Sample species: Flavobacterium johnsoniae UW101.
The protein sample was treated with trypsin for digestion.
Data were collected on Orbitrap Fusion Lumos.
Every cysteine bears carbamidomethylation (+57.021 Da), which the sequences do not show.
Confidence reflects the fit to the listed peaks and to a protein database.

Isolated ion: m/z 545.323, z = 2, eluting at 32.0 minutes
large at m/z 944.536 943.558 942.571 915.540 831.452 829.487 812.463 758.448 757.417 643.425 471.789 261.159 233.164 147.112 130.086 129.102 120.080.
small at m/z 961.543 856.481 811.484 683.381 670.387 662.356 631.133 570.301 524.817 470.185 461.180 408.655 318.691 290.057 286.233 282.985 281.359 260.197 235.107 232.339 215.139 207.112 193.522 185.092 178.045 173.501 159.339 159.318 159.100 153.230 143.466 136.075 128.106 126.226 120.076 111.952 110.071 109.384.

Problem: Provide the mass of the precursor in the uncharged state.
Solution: That works out to 1088.631 Da: (m/z − 1.00728) × 2.

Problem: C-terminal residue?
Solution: Lysine (K).

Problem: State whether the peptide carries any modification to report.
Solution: No.

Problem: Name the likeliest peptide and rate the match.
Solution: FLADRLNLK 99%

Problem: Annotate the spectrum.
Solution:
829.487: y7
233.164: a2
120.080: imm F
129.102: y1-18
471.789: y8^2+
942.571: y8
261.159: b2
147.112: y1
643.425: y5
812.463: y7-17
130.086: y1-17
758.448: y6
811.484: y7-18
260.197: y2

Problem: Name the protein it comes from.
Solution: ABC3 transporter permease C-terminal domain-containing protein (Fjoh_0483, A5FMP7), residues 121 to 129.